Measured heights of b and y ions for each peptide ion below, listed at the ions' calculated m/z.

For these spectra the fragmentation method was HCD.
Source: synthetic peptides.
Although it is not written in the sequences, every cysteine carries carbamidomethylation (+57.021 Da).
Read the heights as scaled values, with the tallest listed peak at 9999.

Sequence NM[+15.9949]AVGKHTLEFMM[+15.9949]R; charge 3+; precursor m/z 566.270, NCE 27
175.119 <987> (y(1))
262.086 <4384> (b(2))
300.635 <395> (y(4)(2+))
333.123 <1651> (b(3))
377.687 <334> (b(7)(2+))
428.211 <802> (b(8)(2+))
432.191 <346> (b(4))
453.195 <403> (y(3))
484.753 <939> (b(9)(2+))
540.752 <1904> (y(8)(2+))
549.274 <1167> (b(10)(2+))
600.263 <2008> (y(4))
604.799 <272> (y(9)(2+))
633.310 <3874> (y(10)(2+))
682.844 <3742> (y(11)(2+))
688.328 <697> (b(12)(2+))
718.363 <9999> (y(12)(2+))
729.306 <2873> (y(5))
791.881 <857> (y(13)(2+))
842.390 <1396> (y(6))
943.438 <1126> (y(7))
1080.496 <637> (y(8))

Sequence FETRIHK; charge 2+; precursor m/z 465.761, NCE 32
147.113 <9999> (y(1))
327.706 <1659> (y(5)(2+))
534.267 <2095> (b(4))
647.351 <2481> (b(5))
654.405 <4289> (y(5))
783.447 <1836> (y(6))
784.410 <4282> (b(6))

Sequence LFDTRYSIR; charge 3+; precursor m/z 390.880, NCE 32
175.119 <2440> (y(1))
261.160 <169> (b(2))
288.203 <158> (y(2))
347.703 <144> (y(5)(2+))
375.235 <466> (y(3))
398.227 <9999> (y(6)(2+))
455.741 <1897> (y(7)(2+))
529.275 <3298> (y(8)(2+))
538.298 <1319> (y(4))
883.431 <96> (b(7))